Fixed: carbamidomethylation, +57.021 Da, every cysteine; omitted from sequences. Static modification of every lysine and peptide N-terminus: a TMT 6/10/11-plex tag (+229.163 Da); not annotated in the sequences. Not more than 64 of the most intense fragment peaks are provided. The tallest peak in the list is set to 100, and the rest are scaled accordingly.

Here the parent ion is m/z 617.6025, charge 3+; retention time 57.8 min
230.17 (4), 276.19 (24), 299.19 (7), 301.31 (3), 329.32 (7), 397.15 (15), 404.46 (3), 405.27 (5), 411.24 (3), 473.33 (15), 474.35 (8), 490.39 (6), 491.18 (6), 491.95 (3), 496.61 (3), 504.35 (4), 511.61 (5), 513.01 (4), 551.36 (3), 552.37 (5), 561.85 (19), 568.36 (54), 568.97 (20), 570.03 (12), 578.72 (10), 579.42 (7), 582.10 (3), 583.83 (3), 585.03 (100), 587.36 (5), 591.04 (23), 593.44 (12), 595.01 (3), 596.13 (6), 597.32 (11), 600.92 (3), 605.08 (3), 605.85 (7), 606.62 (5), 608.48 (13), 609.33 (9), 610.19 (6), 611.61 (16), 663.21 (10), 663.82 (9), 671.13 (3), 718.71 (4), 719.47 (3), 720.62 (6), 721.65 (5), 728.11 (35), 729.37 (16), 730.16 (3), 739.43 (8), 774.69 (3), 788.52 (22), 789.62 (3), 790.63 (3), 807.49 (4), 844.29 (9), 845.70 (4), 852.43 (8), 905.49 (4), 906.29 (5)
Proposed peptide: S(ph)PDCTHDNPLETR, very high
Modifications: phosphorylation on S1 | Elemental formula: C69[13C]4H117N21[15N]O30PS | Error: -0.7 ppm | Explained intensity: 43% | Backbone bonds with an ion: 5 of 12 | Protein: Sodium/potassium-transporting ATPase subunit alpha-3 (Atp1a3, Q6PIC6) | Residues the ladder does not order: P2-H6, N8-L10, T12-R13
Annotation: y2 (276.19), b1 (397.15), y3 (405.27), b7 2+ (561.85), prec-H3PO4 3+ (585.03), y5-H2O (597.32), prec-H2O 3+ (611.61), y12 2+ (728.11), y6 (729.37), b11-H3PO4 2+ (739.43), b11 2+ (788.52), y7 (844.29)

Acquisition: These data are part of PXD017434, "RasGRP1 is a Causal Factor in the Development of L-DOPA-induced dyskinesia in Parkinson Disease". The sample was prepared from Mus musculus. The sample: material: striatum; treatment: L-DOPA; extract: phosphopeptide enrichment (Fe-NTA). The protease here was trypsin. The peptide ions were fragmented by CID; the mass spectrometer was Orbitrap Fusion. MS2 resolution: low (0.5 m/z tolerance).